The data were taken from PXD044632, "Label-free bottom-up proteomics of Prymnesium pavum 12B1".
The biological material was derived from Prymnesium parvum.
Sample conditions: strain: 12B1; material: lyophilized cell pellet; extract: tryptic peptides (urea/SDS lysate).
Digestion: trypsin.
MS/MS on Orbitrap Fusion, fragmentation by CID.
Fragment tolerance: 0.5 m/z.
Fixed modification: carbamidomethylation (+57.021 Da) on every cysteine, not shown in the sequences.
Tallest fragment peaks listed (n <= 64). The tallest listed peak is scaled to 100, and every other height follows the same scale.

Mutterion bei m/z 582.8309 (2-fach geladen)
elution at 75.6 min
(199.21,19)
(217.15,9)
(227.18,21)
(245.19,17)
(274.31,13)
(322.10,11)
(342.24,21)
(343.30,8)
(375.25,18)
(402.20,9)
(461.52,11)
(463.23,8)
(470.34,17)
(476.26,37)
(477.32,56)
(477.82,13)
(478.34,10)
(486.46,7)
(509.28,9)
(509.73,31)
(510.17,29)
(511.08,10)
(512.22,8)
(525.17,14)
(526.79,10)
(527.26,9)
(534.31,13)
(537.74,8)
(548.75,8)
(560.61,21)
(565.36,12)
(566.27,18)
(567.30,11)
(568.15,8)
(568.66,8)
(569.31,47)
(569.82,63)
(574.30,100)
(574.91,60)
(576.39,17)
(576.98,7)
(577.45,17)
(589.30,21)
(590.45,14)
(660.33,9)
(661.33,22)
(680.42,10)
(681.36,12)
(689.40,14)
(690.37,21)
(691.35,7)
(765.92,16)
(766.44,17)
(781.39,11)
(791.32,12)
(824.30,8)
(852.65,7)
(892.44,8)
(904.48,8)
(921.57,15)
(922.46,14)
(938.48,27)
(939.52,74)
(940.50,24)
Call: LIDYAITTVR
Estimated confidence: 0.99
Lower-ranked matches: none close
Modified residues: none
Theoretical neutral mass: 1163.6550 Da
Precursor mass error: -6.7 ppm
Cleavages seen: 7 of 9
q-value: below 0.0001
Protein match: Uncharacterized protein (AB1Y20_021949, A0AB34JHI6)
Organism: Prymnesium parvum
Residues the ladder does not order: V9-R10
Ions assigned: 574.30 = p-H2O 2+, 477.32 = a4, 476.26 = y4, 938.48 = y8, 227.18 = b2, 342.24 = b3, 589.30 = y5, 199.21 = a2, 375.25 = y3, 576.39 = b5, 689.40 = b6, 274.31 = y2, 660.33 = y6